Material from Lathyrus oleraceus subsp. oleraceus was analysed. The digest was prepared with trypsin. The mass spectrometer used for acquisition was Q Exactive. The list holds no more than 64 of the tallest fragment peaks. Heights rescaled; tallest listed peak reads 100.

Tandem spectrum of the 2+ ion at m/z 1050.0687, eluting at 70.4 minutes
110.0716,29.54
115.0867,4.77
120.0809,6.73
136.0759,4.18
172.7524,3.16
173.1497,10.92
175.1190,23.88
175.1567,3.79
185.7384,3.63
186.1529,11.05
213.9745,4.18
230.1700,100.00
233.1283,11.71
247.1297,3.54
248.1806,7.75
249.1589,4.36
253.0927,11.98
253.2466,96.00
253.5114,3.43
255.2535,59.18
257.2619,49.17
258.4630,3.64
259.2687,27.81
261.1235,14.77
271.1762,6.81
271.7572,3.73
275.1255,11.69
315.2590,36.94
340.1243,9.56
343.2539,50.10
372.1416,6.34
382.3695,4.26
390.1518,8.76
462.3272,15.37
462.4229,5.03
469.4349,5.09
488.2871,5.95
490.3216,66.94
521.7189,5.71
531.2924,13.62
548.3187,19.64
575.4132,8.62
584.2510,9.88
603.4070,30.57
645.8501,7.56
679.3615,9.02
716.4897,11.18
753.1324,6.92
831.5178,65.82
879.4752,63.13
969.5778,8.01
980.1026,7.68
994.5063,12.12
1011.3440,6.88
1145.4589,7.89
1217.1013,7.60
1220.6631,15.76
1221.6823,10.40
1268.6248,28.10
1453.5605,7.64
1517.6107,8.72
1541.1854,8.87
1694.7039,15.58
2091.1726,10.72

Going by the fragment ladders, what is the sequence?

The neutral mass of the precursor (m/z 1050.0687, 2+) is 2098.123 Da.

y ladder from the C-terminus, baseline water + proton = 19.018:
y1 175.1190: +156.1012 = R
y(n) 548.3187: +373.1997 = an unresolved gap
y(n) 679.3615: +131.0428 = M
y(n) 879.4752: +200.1137 = a gap that may be L/I + S, or T + V (this step gives no order)
y(n) 994.5063: +115.0311 = D
y(n) 1268.6248: +274.1185 = perhaps H + H
What remains between the final y ion and the whole peptide (MH+)? 830.51 = an unresolved gap

b ions in order from the N-terminus, measured from a proton (1.007):
b1 343.2539: +342.2466 = L/I with the terminal +229.16
b2 490.3216: +147.0677 = F
b3 603.4070: +113.0854 = L/I
b4 716.4897: +113.0827 = L/I
b5 831.5178: +115.0281 = D
b(n) 1220.6631: +389.1453 = an unresolved gap

What the steps support is [+229.1629]-LFLLD[gap 274.1185]D[gap 200.1137]M[gap 373.1997]R; they leave the rest open. L stands for leucine or isoleucine, which have the same mass.

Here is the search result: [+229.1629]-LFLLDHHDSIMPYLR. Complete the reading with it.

274.1185: HH, 274.118 by calculation
200.1137: SI, 200.116 by calculation
373.1997: PYL, 373.200 by calculation
Peptide mass: 2098.124 Da (calculated).

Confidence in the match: 0.90
Not ruled out: [+229.1629]-LFILDHHDSLMPYLR, probability 0.05
Peak annotations (first sequence): y_1 at 175.12 | y_4 at 548.32 | y_5 at 679.36 | y_7 at 879.48 | y_8 at 994.51 | y_10 at 1268.62 | b_1 at 343.25 | b_2 at 490.32 | b_3 at 603.41 | b_4 at 716.49 | b_5 at 831.52 | b_8 at 1220.66 | y_2-NH3 at 271.18 | y_4-NH3 at 531.29 | a_1 at 315.26 | a_2 at 462.33 | a_3 at 575.41 | PY-CO internal at 233.13 | HH-CO internal at 247.13 | DH internal at 253.09 | PY internal at 261.12 | HH internal at 275.13 | HDS internal at 340.12 | DHH internal at 390.15 | imm H at 110.07 | imm F at 120.08 | imm Y at 136.08 | cleaved tag at 230.17